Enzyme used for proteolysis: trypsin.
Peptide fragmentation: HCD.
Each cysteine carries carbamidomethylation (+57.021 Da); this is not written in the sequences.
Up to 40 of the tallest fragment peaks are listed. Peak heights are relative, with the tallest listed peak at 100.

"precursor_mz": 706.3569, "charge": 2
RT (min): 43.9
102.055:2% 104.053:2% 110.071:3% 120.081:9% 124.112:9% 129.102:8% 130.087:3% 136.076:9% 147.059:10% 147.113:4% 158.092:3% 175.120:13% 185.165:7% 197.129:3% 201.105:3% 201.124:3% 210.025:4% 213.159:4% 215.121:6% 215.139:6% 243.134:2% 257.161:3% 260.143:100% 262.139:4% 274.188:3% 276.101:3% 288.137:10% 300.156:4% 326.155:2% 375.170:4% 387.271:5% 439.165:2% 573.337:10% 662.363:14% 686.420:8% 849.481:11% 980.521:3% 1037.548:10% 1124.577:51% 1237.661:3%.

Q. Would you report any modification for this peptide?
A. Yes. What should be reported: carbamylation on the N-terminus.

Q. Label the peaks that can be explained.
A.
102.06 imm. E
104.05 imm. M
136.08 imm. Y
147.06 a1
158.09 y1-17
175.12 y1
185.17 internal IV-28
201.12 internal IS
213.16 internal IV
215.14 internal EI-28
243.13 internal EI
257.16 y2-17
260.14 a2
274.19 y2
276.10 internal SGM
288.14 b2
300.16 internal LGE
375.17 b3
387.27 y3
439.17 internal SGMY
573.34 y5
686.42 y6
849.48 y7
980.52 y8
1037.55 y9
1124.58 y10
1237.66 y11

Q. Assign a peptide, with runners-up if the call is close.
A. (carb)-MISGMYLGEIVR
Certainty: very strong, 99%
Could also be: none in contention

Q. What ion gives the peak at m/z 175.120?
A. m/z 175.120 = y1; the last residue (R), charge 1+.

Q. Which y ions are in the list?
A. y1, y2, y3, y5, y6, y7, y8, y9, y10 and y11.

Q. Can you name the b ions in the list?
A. b2 and b3.

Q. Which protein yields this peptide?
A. Hexokinase-3 (HK3, P52790), residues 750 to 761; number of other genes with the same peptide: 2.